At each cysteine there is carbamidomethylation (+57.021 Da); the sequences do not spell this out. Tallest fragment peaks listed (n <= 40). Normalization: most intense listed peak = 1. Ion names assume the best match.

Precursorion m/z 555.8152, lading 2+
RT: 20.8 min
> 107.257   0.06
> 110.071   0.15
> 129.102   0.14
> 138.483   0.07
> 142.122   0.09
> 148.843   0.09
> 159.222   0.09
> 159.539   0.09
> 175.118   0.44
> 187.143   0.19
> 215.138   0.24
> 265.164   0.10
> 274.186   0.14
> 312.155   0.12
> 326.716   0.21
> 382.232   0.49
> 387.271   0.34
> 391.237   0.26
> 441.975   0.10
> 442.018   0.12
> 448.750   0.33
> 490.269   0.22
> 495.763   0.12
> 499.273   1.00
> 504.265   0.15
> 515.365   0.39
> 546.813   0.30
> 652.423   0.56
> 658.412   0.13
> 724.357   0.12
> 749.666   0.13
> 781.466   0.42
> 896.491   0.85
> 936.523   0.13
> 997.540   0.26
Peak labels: y1 175.118, y2 274.186, y3 387.271, y4 515.365, y5 652.423, y5 2+ 326.716, y6 781.466, y6 2+ 391.237, y7 896.491, y7 2+ 448.750, y8 997.540, y8 2+ 499.273, b2 215.138, b6 724.357, y6-H2O 2+ 382.232, y8-H2O 2+ 490.269, b3-H2O 312.155, a2 187.143, precursor-H2O 2+ 546.813, immonium H 110.071
Proposed sequence: LTDEHKLVR (99%)
Mods: none | Chemical formula: C48H83N15O15 | Explained intensity: 82% | Measured neutral mass: 1109.616 Da | Order not fixed by the main ion series: none

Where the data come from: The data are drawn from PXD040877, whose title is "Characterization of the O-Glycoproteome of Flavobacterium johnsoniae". The sample was obtained from Flavobacterium johnsoniae UW101. Conditions of this sample: strain: UW101; extract: SDS-PAGE gel bands, trypsin digest. Digestion enzyme: trypsin. Recorded on Orbitrap Fusion Lumos.